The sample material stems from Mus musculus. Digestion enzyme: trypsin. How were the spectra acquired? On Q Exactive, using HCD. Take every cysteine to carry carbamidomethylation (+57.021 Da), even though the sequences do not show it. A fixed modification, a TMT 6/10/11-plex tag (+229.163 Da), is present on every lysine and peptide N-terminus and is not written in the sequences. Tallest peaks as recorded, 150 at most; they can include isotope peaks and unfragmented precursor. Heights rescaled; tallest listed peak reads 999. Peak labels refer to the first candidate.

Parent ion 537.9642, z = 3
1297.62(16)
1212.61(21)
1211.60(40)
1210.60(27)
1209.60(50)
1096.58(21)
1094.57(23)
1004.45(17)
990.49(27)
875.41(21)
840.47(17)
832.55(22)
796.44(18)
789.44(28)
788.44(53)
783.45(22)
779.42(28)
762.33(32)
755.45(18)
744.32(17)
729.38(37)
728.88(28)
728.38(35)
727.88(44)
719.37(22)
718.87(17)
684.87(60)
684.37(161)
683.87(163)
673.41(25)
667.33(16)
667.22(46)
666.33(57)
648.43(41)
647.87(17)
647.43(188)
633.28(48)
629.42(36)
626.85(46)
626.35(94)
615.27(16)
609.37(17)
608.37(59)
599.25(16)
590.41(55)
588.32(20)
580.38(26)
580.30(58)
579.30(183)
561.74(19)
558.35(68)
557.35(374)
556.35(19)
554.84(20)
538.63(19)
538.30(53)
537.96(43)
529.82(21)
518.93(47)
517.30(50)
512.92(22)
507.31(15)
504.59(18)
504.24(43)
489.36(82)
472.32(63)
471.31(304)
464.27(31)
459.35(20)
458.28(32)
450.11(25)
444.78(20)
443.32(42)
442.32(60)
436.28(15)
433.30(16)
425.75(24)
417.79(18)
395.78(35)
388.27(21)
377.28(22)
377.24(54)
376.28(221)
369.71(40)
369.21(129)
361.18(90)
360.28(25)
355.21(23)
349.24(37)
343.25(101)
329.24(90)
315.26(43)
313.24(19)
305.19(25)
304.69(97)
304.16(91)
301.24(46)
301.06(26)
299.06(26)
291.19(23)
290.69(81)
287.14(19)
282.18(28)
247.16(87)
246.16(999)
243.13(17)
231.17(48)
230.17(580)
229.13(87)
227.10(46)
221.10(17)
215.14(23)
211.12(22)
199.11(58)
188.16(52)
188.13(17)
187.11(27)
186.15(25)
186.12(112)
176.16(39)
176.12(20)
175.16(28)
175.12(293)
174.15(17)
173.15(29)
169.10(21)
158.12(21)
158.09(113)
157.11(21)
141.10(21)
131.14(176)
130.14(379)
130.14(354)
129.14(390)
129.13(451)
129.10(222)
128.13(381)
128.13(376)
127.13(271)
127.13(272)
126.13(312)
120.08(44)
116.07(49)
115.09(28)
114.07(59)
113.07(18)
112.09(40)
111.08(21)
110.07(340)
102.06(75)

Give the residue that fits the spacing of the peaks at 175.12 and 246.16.
Observed difference: 71.04. Matching residue: alanine (A). Residue mass: 71.04.

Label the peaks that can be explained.
175.12 → y1
246.16 → y2
361.18 → y3
517.30 → y7(2+)
377.24 → b1
464.27 → b2
579.30 → b3
666.33 → b4
779.42 → b5
626.35 → b7(2+)
683.87 → b8(2+)
157.11 → y1-18
158.09 → y1-17
229.13 → y2-17
349.24 → a1
436.28 → a2
537.96 → p(3+)
588.32 → internal KDD
673.41 → internal DSLK
112.09 → R-17 immonium
120.08 → F immonium
230.17 → tag ion
126.13 → reporter
127.13 → reporter
127.13 → reporter
128.13 → reporter
128.13 → reporter
129.13 → reporter
129.14 → reporter
130.14 → reporter
130.14 → reporter
131.14 → reporter
176.12 → y1 iso1
231.17 → tag ion iso1
247.16 → y2 iso1
538.30 → p(3+) iso1
538.63 → p(3+) iso2
580.30 → b3 iso1
626.85 → b7(2+) iso1
667.33 → b4 iso1
684.37 → b8(2+) iso1
684.87 → b8(2+) iso2

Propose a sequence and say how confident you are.
FSDSLKDDAR
P(correct): 99%
Probably co-isolated: IQHELEEAEER (3+, m/z 537.95): y2 304.16, b2 471.31, y4 504.24, b3 608.37, y5 633.28, y6 762.33, y7 875.41, y8 1004.45